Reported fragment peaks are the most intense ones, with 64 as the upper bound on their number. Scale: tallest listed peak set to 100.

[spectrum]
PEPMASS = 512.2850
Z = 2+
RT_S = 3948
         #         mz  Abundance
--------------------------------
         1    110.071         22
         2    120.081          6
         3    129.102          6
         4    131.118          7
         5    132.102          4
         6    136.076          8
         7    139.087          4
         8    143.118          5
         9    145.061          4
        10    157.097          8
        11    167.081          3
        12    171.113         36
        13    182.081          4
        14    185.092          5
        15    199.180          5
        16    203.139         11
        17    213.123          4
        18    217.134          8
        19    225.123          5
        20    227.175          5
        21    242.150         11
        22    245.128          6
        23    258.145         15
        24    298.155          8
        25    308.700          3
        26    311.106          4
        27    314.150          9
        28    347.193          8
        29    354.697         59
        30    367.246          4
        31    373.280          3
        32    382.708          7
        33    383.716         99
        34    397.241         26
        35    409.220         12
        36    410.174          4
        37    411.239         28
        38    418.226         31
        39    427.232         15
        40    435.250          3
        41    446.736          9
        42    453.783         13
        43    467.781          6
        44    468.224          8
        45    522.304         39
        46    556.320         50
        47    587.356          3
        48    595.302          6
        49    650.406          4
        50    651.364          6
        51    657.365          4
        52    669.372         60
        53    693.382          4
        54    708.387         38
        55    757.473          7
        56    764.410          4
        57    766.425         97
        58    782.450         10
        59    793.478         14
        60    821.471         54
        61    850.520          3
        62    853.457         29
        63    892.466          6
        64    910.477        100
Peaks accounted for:
- 182.081: y1
- 409.220: y3
- 522.304: y4
- 669.372: y5
- 766.425: y6
- 383.716: y6 2+
- 853.457: y7
- 427.232: y7 2+
- 910.477: y8
- 171.113: b2
- 258.145: b3
- 418.226: y7-H2O 2+
- 892.466: y8-H2O
- 446.736: y8-H2O 2+
- 143.118: a2
- 145.061: GS internal
- 157.097: SP-CO internal
- 167.081: SP-H2O internal
- 185.092: SP internal
- 217.134: PF-CO internal
- 245.128: PF internal
- 120.081: imm. F
- 136.076: imm. Y
Candidates, best first:
* IGSPFLRAY (confident, 99%)
PTMs: none
Elemental formula: C49H74N12O12
Calculated mass: 1022.5549 Da
Mass error: +0.5 ppm
Explained intensity: 56%
Bonds covered: 7 of 8
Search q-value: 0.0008
Protein match: Nucleolar protein 10 (NOL10, Q9BSC4)
Protein positions: 390-398
Observed mass: 1022.555 Da
Probable co-eluting peptide: LPRPPM[Oxidation]LLA, 2+, precursor 512.30. Ions: y2 203.139, b3 367.246, y6 657.365, b6 708.387, b7 821.471

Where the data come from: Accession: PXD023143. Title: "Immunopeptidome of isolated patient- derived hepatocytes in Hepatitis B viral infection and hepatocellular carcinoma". Sample source (organism): Homo sapiens. Protease treatment was omitted before the peptides were measured. Tandem mass spectra were obtained on Orbitrap Fusion Lumos by means of HCD fragmentation.